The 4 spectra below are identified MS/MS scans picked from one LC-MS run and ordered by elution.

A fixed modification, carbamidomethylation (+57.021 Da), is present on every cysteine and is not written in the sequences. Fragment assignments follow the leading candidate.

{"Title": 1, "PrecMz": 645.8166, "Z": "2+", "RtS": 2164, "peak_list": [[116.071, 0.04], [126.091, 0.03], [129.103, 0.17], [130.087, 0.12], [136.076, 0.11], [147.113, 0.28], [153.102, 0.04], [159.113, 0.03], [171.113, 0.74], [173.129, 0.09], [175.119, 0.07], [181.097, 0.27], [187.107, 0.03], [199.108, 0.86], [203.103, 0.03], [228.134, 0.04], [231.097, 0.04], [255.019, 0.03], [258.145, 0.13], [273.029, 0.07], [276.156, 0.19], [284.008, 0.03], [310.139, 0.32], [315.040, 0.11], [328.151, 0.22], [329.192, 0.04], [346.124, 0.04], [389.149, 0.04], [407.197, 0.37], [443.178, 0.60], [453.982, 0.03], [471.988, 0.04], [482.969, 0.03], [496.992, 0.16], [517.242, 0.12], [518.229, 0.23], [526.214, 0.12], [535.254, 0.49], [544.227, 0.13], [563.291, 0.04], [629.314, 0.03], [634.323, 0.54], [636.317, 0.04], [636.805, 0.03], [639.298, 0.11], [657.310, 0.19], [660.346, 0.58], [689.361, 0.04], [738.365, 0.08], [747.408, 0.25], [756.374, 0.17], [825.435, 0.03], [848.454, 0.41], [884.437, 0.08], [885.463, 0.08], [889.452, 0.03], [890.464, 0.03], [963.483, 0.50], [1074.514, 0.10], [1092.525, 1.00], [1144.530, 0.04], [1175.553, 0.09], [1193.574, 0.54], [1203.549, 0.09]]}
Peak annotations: y1 at 147.113, y2 at 276.156, y3 at 407.197, y4 at 535.254, y5 at 634.323, y6 at 747.408, y7 at 848.454, y8 at 963.483, y9 at 1092.525, y10 at 1193.574, b2 at 199.108, b3 at 328.151, b4 at 443.178, b5 at 544.227, b6 at 657.310, b7 at 756.374, b8 at 884.437, b10 at 1144.530, y1-18 at 129.103, y1-17 at 130.087, y2-18 at 258.145, y4-18 at 517.242, y4-17 at 518.229, y9-18 at 1074.514, y10-18 at 1175.553, b2-18 at 181.097, b3-18 at 310.139, b5-18 at 526.214, b6-18 at 639.298, b7-18 at 738.365, a2 at 171.113, a6 at 629.314, precursor-18^2 at 636.805, internal TE-28 at 203.103, internal VQ at 228.134, internal TE at 231.097, internal TED at 346.124, internal QME at 389.149
Potential peptides:
1) PTEDTLVQMEK | firm
Modifications: none
Calculated monoisotopic mass: 1289.6173 Da
Precursor error: +1.0 ppm
Protein: Folliculin (FLCN, Q8NFG4)
Order not fixed by the main ion series: none

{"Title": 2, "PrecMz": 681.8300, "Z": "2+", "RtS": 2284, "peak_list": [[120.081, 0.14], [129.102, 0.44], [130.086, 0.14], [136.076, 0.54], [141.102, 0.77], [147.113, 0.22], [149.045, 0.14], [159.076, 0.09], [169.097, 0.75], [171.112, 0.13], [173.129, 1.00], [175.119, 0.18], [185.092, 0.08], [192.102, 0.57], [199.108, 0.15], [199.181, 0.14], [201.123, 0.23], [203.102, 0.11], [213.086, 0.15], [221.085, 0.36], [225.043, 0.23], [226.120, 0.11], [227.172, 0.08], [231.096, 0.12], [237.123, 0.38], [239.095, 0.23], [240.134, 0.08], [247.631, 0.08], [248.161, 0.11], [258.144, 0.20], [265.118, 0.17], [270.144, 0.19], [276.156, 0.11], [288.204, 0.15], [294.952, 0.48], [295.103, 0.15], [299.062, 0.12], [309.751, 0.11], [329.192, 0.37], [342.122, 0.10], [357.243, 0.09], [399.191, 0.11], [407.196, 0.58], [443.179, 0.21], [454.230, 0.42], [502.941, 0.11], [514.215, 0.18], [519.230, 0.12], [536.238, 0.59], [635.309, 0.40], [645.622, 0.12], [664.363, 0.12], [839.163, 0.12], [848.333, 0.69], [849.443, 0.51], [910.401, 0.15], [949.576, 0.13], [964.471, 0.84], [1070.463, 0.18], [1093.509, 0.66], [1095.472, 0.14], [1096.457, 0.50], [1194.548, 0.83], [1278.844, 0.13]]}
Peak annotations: y1 at 147.113, y2 at 276.156, y3 at 407.196, y4 at 536.238, y5 at 635.309, y7 at 849.443, y8 at 964.471, y9 at 1093.509, y10 at 1194.548, b2 at 169.097, b3 at 270.144, b4 at 399.191, b5 at 514.215, y1-18 at 129.102, y1-17 at 130.086, y2-18 at 258.144, b10-17 at 1070.463, a2 at 141.102, internal PT-28 at 171.112, internal PT at 199.108, internal TE-28 at 203.102, internal TE-18 at 213.086, internal TE at 231.096, internal PTED at 443.179
Potential peptides:
1) APTEDTLVQ(+0.98)MEK | firm
Modifications: deamidation on Q9
Calculated monoisotopic mass: 1361.6384 Da
Precursor error: +5.1 ppm
Protein: Folliculin (FLCN, Q8NFG4)
Order not fixed by the main ion series: A1-P2, T6-L7

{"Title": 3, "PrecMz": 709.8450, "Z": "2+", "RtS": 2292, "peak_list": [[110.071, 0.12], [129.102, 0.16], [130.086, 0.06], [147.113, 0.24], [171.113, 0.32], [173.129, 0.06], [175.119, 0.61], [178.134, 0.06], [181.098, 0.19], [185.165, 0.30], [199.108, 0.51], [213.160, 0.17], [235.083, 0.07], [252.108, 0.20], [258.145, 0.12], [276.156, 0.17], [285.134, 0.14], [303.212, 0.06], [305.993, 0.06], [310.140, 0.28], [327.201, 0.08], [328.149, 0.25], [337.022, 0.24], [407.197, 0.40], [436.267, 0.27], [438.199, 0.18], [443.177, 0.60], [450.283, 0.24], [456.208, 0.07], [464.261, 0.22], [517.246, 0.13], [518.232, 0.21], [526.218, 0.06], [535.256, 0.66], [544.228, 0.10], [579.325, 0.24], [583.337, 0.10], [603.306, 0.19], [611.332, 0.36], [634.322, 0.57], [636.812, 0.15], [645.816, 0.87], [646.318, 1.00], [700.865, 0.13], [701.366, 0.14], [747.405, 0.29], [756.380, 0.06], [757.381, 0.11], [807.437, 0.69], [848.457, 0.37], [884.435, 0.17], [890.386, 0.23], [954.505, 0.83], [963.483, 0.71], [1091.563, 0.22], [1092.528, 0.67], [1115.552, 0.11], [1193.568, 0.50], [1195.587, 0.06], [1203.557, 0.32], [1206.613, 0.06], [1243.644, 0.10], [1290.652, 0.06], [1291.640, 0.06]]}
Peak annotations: y1 at 147.113, y2 at 276.156, y3 at 407.197, y4 at 535.256, y5 at 634.322, y6 at 747.405, y7 at 848.457, y8 at 963.483, y9 at 1092.528, y10 at 1193.568, y11^2 at 645.816, b5 at 456.208, b9 at 884.435, y1-18 at 129.102, y1-17 at 130.086, y2-18 at 258.145, y4-18 at 517.246, y4-17 at 518.232, y11-18^2 at 636.812, b5-18 at 438.199, internal PTE-18 at 310.140, internal PTE at 328.149, internal PTED at 443.177, internal PTEDT at 544.228, y11^2 iso1 at 646.318
Potential peptides:
1) GAPTEDTLVQMEK | firm
Modifications: none
Calculated monoisotopic mass: 1417.6759 Da
Precursor error: -0.3 ppm
Protein: Folliculin (FLCN, Q8NFG4)
Order not fixed by the main ion series: G1-A2

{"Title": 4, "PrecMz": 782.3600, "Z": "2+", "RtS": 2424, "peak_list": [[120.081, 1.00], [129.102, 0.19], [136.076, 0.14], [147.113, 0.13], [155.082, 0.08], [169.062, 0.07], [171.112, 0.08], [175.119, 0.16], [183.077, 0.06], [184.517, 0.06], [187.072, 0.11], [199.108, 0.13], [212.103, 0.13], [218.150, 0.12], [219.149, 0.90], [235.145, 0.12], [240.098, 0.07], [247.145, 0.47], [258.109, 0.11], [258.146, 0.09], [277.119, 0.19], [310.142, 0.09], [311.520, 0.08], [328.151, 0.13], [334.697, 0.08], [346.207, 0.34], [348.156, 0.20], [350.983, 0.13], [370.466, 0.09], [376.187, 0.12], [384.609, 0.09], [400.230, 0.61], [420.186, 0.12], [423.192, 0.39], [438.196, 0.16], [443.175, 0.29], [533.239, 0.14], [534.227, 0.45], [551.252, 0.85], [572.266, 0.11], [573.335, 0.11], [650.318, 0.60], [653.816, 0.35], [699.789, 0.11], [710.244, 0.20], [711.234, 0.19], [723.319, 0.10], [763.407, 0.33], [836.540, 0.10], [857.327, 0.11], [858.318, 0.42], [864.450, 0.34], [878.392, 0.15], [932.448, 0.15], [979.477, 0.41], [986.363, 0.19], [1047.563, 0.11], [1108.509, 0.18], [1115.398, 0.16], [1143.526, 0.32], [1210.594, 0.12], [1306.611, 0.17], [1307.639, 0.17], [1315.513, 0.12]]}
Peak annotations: y1 at 147.113, y3 at 423.192, y4 at 551.252, y5 at 650.318, y6 at 763.407, y7 at 864.450, y8 at 979.477, y11 at 1306.611, y11^2 at 653.816, b2 at 187.072, b3 at 258.109, y1-18 at 129.102, y2-18 at 258.146, y4-18 at 533.239, y4-17 at 534.227, b2-18 at 169.062, b3-18 at 240.098, b5-18 at 438.196, internal PTE-18 at 310.142, internal PTE at 328.151, internal PTED at 443.175
Potential peptides:
1) EGAPTEDTLVQM(+15.99)EK | good
Modifications: oxidation on M12
Calculated monoisotopic mass: 1562.7134 Da
Precursor error: -5.1 ppm
Protein: Folliculin (FLCN, Q8NFG4)
Order not fixed by the main ion series: E1-G2, P4-E6, M12-E13

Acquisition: Sample from Homo sapiens. Precursor fragmentation: HCD.